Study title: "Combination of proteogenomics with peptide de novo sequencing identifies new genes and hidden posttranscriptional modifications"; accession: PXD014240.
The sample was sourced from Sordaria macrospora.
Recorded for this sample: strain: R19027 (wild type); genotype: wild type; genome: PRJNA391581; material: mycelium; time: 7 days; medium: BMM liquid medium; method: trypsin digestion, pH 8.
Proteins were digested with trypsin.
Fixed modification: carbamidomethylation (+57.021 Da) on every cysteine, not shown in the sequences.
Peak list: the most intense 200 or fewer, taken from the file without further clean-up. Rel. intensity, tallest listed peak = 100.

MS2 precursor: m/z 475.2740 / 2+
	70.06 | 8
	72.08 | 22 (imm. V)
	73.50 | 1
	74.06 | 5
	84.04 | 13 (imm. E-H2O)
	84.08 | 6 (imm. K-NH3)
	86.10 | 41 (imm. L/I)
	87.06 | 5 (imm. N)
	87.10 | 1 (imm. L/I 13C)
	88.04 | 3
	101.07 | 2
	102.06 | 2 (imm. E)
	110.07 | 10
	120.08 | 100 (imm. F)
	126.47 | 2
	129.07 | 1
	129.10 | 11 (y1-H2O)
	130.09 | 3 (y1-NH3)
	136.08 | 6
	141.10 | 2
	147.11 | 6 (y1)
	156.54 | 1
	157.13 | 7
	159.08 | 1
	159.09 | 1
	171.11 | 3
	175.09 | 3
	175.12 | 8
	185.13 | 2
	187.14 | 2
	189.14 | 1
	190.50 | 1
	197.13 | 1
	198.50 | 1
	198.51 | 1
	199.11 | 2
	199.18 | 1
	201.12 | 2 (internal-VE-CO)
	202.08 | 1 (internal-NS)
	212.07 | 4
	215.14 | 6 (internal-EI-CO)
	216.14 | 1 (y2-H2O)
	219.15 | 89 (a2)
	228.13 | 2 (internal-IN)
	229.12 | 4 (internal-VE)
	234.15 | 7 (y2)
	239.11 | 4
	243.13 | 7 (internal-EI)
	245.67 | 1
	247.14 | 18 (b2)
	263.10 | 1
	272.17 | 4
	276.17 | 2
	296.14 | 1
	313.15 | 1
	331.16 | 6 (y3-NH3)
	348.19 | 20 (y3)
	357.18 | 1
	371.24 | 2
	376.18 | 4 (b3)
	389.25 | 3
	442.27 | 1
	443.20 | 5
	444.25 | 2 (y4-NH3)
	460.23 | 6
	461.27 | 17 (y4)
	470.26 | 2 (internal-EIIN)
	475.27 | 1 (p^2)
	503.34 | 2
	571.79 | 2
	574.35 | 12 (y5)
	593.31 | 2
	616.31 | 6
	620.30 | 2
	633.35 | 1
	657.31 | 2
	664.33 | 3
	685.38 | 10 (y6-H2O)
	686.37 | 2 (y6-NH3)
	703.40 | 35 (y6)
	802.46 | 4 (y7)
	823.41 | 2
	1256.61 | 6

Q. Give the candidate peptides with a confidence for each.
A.
* FVEIINSK: 90%